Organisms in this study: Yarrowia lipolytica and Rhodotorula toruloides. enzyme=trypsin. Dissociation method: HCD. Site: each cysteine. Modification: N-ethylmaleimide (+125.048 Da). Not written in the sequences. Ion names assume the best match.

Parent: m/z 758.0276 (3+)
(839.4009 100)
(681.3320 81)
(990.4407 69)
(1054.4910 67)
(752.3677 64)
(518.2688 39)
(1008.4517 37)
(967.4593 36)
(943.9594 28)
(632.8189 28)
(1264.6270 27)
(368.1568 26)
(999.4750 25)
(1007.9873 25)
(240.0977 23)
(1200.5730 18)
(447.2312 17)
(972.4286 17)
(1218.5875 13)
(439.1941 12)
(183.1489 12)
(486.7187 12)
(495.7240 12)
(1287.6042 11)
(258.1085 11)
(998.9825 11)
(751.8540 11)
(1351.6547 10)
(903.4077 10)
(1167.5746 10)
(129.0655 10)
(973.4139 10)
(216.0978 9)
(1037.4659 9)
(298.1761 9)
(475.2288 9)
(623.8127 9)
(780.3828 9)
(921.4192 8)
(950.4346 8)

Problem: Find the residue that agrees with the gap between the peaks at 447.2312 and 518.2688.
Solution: The spacing comes out at 71.0376. That corresponds to alanine (A), residue mass 71.0371.

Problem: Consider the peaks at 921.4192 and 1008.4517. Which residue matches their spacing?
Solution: It works out to 87.0325, which fits serine (S) (residue mass 87.0320).

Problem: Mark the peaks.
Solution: 447.2312 y4+; 518.2688 y5+ +A; 681.3320 y6+ +Y; 752.3677 y7+ +A; 839.4009 y8+ +S; 967.4593 y9+ +Q; 1054.4910 y10+ +S; 1167.5746 y11+ +L; 1264.6270 y12+ +P; 632.8189 y12++; 1351.6547 y13+ +S; 780.3828 y15++ +HA; 943.9594 y18++ +AQQ; 1007.9873 y19++ +Q; 258.1085 b2+ +EQ; 921.4192 b8+; 1008.4517 b9+ +S; 1218.5875 b11+ +PL; 950.4346 y9-NH3+; 475.2288 y9-H2O++; 1037.4659 y10-NH3+; 623.8127 y12-H2O++; 998.9825 y19-H2O++; 999.4750 y19-NH3++; 240.0977 b2-H2O+; 368.1568 b3-H2O+; 439.1941 b4-H2O+; 903.4077 b8-H2O+; 990.4407 b9-H2O+; 495.7240 b9-H2O++; 1200.5730 b11-H2O+; 1287.6042 b12-H2O+; 751.8540 b14-H2O++; 216.0978 internal SQ; 298.1761 internal SPL

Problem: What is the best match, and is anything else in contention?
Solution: EQQAQQHASPLSQSAYANASR
Match confidence: 99%
Other candidates: none found

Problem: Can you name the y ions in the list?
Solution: y4, y5, y6, y7, y8, y9, y10, y11, y12, y13, y15, y18 and y19.

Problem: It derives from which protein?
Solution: FGENESH: predicted gene_6.413 protein (FGENESH: predicted gene_6.413, A0A0K3CGG2, Rhodotorula toruloides), residues 267 to 287 (other genes whose proteins hold it: 2).

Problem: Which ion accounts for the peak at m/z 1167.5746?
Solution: The identity of the m/z 1167.5746 peak is y11+: the last 11 residues (LSQSAYANASR), charge 1+.

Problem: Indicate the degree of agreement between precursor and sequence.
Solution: The calculated m/z is 758.0282, so the error is -0.8 ppm.